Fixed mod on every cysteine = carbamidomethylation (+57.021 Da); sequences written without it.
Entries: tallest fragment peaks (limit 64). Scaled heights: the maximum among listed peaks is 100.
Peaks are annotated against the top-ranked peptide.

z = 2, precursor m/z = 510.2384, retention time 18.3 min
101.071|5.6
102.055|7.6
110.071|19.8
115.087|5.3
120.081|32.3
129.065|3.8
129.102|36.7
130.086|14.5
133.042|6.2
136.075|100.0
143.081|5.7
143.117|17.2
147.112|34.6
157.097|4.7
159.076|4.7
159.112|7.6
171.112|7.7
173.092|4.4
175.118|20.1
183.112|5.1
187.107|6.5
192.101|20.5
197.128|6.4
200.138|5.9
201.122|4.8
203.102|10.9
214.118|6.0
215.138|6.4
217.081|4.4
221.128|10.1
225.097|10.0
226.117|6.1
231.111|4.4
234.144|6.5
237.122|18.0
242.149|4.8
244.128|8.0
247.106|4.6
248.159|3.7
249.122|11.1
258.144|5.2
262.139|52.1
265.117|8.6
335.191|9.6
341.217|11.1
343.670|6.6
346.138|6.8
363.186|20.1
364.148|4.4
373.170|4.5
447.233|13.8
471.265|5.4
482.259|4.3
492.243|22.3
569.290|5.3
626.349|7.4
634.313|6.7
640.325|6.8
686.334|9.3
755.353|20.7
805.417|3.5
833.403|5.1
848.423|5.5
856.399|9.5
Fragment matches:
y1	147.112
y2	234.144
y3	335.191
y4	482.259
y5	569.290
y6	640.325
y7	755.353
y8	856.399
b2	265.117
y1-H2O	129.102
y1-NH3	130.086
b2-H2O	247.106
a2	237.122
imm(F)	120.081
imm(Y)	136.075
Match: YTDASFTSK
Match confidence: confident
Modified residues: none
Intensity explained: 41%
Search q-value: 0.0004
Protein: Hephaestin-like protein isoform X1 (LOC116308768, A0A6P8J5W3)
Protein positions: 446-454
Measured neutral mass: 1018.462 Da
Order not shown by the fragments: none

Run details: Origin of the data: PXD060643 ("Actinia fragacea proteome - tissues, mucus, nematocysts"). The biological source of the sample is Actinia fragacea. Conditions of this sample: extract: SDT buffer protein extract, trypsin digest. Cleavage enzyme: trypsin. Spectrometer: Q Exactive HF.